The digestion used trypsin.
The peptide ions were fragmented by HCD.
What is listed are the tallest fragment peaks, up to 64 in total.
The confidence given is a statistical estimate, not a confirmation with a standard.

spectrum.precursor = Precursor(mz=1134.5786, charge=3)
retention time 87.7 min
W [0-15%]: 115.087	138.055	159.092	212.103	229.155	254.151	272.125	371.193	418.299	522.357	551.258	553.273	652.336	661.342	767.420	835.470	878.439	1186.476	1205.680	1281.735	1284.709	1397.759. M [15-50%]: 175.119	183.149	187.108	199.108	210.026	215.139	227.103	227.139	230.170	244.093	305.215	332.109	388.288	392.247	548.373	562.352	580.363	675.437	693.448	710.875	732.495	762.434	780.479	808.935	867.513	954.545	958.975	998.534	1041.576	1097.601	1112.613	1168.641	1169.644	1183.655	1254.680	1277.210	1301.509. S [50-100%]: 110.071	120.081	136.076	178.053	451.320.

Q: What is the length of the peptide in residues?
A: Its length is 25 residues.

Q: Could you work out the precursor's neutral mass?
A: Using (m/z − 1.00728) × 3, the mass is 3400.714 Da.

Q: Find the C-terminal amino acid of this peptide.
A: Lysine, K.

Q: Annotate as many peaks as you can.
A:
  451.320 y1 +K[+304.2071]
  580.363 y2 +E
  693.448 y3 +L
  780.479 y4 +S
  867.513 y5 +S
  954.545 y6 +S
  1041.576 y7 +S
  1112.613 y8 +A
  1183.655 y9 +A
  1284.709 y10 +T
  562.352 b2 +EK[+304.2071]
  675.437 b3 +L
  835.470 b4 +C[+57.0215]
  998.534 b5 +Y
  1097.601 b6 +V
  1168.641 b7 +A
  120.081 imm F
  136.076 imm Y
  305.215 intact tag
  1169.644 b7 isotope

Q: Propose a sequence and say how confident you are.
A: EK[+304.2071]LC[+57.0215]YVALDFENEMATAASSSSLEK[+304.2071] (confident, 99%)

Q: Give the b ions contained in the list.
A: b2, b3, b4, b5, b6 and b7.

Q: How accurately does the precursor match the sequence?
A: The error is +3.3 ppm, given a calculated m/z of 1134.5749.

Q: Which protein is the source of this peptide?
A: Actin, alpha skeletal muscle (Acta1, P68134, Mus musculus), residues 216 to 240 (shared; other genes: 4).

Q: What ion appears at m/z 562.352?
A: Peak at m/z 562.352, assigned b2: the first 2 residues (EK), charge 1+.